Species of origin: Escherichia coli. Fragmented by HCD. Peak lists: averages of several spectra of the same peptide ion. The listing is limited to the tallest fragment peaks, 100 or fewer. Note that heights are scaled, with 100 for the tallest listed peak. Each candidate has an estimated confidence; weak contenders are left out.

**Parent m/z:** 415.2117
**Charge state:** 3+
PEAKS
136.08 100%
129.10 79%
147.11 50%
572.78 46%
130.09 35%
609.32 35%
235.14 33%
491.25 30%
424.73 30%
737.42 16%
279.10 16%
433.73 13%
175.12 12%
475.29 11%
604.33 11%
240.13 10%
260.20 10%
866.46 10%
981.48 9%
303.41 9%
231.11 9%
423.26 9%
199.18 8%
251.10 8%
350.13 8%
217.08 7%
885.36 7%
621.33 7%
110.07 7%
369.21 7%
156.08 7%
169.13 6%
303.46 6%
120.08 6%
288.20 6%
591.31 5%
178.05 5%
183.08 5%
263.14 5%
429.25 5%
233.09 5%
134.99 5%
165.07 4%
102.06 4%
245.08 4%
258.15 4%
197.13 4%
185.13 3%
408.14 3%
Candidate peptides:
- VYDEKGEYLK - secure
Modified residues: none | Chemical formula: C57H86N12O19 | Matched intensity: 80% | Bond coverage: 8 of 9 | Stretches of unproven order: G6-E7
Peak assignments: 102.06 = imm. E; 129.10 = y1-H2O; 130.09 = y1-NH3; 136.08 = imm. Y; 147.11 = y1; 217.08 = internal DE-CO; 235.14 = a2; 240.13 = internal EK-H2O; 245.08 = internal DE; 251.10 = internal YD-CO; 258.15 = internal EK; 260.20 = y2; 263.14 = b2; 279.10 = internal YD; 350.13 = internal GEY; 369.21 = y6^2; 408.14 = internal YDE; 423.26 = y3; 424.73 = y7-H2O^2; 433.73 = y7^2; 491.25 = y8^2; 572.78 = y9^2; 591.31 = y5-H2O; 609.32 = y5; 737.42 = y6; 866.46 = y7; 981.48 = y8